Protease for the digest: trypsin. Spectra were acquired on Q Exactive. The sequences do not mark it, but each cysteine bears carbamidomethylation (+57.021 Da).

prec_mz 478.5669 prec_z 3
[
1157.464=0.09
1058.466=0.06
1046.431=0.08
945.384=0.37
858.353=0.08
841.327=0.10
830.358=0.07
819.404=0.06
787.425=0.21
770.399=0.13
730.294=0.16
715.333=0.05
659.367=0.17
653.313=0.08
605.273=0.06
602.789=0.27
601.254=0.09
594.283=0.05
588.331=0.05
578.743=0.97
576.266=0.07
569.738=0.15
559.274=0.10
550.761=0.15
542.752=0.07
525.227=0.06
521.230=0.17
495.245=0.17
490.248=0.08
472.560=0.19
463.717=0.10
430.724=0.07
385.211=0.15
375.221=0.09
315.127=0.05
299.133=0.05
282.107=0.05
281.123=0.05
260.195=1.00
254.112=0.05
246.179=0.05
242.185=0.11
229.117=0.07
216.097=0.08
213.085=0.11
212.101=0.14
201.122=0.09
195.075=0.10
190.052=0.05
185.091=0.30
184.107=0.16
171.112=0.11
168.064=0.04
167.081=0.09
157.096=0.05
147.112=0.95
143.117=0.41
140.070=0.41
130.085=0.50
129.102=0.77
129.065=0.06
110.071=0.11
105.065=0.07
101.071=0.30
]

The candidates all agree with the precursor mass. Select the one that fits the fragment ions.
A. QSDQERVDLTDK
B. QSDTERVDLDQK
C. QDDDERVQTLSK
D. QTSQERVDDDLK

Answer: D (QTSQERVDDDLK). How many b and y ions does each candidate match? 3 for A, 3 for B, 3 for C and 10 for D.

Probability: 0.99
Ion assignments: y1 at 147.112, y2 at 260.195, y3 at 375.221, y4 at 490.248, y5 at 605.273, y7++ at 430.724, y8++ at 495.245, y9++ at 559.274, y10++ at 602.789, y11++ at 653.313, y1-H2O at 129.102, y1-NH3 at 130.085, y2-H2O at 242.185, y9-NH3++ at 550.761, b2-H2O at 212.101, b2-NH3 at 213.085, b3-H2O at 299.133, b8-H2O++ at 463.717, b9-H2O++ at 521.230, b10-NH3 at 1157.464, b10-H2O++ at 578.743, a1 at 101.071, precursor-H2O+++ at 472.560, internal DL-CO at 201.122, internal SQ at 216.097, internal DL at 229.117